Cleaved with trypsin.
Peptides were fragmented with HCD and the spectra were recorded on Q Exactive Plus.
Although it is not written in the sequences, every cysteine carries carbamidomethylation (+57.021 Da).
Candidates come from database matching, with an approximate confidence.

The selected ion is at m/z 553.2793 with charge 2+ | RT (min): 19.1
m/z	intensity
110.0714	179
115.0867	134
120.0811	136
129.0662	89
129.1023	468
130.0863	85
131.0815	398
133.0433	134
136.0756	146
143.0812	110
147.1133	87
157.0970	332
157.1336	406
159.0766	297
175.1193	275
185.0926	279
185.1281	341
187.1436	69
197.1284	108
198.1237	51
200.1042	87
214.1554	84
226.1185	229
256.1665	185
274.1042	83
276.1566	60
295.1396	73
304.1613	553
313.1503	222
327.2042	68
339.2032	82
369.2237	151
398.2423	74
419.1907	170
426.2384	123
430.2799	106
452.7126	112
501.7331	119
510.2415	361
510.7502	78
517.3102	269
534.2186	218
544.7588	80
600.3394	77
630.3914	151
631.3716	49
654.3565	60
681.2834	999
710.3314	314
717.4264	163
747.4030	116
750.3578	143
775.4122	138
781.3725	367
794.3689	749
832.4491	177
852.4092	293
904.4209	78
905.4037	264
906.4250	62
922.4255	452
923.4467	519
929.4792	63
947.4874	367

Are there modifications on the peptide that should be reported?
No, none.

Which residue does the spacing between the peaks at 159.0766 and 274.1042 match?
The difference is 115.0276, which corresponds to aspartate (D), residue mass 115.0269.

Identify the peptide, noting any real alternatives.
SADDSLSGVVR
Posterior probability: 0.99

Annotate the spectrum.
175.1193 = y1, 430.2799 = y4, 517.3102 = y5, 630.3914 = y6, 717.4264 = y7, 832.4491 = y8, 947.4874 = y9, 159.0766 = b2, 274.1042 = b3, 929.4792 = y9-H2O, 131.0815 = a2